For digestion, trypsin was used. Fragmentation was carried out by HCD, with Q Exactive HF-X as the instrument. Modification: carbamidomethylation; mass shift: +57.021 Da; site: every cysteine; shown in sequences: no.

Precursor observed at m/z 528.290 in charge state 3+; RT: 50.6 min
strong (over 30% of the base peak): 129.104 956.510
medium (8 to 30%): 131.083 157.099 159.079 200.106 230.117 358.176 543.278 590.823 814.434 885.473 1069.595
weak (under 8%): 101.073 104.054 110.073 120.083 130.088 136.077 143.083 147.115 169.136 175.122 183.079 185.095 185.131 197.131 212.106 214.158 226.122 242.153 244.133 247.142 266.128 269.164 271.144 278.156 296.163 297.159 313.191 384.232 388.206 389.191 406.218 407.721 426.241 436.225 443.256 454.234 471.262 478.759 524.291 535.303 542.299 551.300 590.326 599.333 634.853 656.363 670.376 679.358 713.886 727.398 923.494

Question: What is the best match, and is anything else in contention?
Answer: GVSAAQIAASAIHQMK
Confidence in the match: almost certain, 99%
Close rivals: -

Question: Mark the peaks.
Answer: 147.12 (y1), 278.16 (y2), 406.22 (y3), 543.28 (y4), 656.36 (y5), 727.40 (y6), 814.43 (y7), 407.72 (y7(2+)), 885.47 (y8), 956.51 (y9), 478.76 (y9(2+)), 1069.60 (y10), 535.30 (y10(2+)), 599.33 (y11(2+)), 634.85 (y12(2+)), 670.38 (y13(2+)), 713.89 (y14(2+)), 157.10 (b2), 244.13 (b3), 130.09 (y1-17), 388.21 (y3-18), 389.19 (y3-17), 590.33 (y11-18(2+)), 590.82 (y11-17(2+)), 226.12 (b3-18), 297.16 (b4-18), 129.10 (a2), 131.08 (SA-28 internal), 143.08 (AA internal), 159.08 (SA internal), 185.13 (IA internal), 200.11 (AQ internal), 212.11 (SAA-18 internal), 214.16 (QI-28 internal), 230.12 (SAA internal), 242.15 (QI internal), 266.13 (HQ internal), 271.14 (AAQ internal), 313.19 (AQI internal), 358.18 (SAAQ internal), 384.23 (AAQI internal), 101.07 (imm Q), 104.05 (imm M), 110.07 (imm H)

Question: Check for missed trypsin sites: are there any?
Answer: No missed cleavages.

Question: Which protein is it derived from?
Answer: M20/M25/M40 family metallo-hydrolase (RAK27_06580, A0AAW9K1W3, Carnobacterium maltaromaticum), residues 201 to 216.

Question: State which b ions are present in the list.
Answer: b2 and b3.